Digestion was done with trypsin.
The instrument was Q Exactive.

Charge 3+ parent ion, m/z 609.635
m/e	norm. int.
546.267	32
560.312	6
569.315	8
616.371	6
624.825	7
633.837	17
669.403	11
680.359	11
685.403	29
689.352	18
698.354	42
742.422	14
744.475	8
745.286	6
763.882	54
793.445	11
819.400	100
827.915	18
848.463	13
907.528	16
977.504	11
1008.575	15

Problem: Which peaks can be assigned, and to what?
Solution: 616.371 [y5], 744.475 [y6 +K], 907.528 [y7 +Y], 1008.575 [y8 +T], 569.315 [y9^2+ +E], 633.837 [y10^2+ +E], 698.354 [y11^2+ +E], 763.882 [y12^2+ +M], 827.915 [y13^2+ +Q], 560.312 [y9-H2O^2+], 624.825 [y10-H2O^2+], 689.352 [y11-H2O^2+], 819.400 [y13-NH3^2+]

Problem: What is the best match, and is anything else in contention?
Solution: TAQMEEETYKQLVEK
Estimated probability: 99%

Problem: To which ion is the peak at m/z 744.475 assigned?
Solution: That peak, m/z 744.475, is y6: the last 6 residues (KQLVEK), charge 1+.

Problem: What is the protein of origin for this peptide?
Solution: Temperature-induced lipocalin-1 (TIL, Q9FGT8), residues 130 to 144; it is shared, with other genes numbering 1.

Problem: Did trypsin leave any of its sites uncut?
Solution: The sequence shows 1: after K10.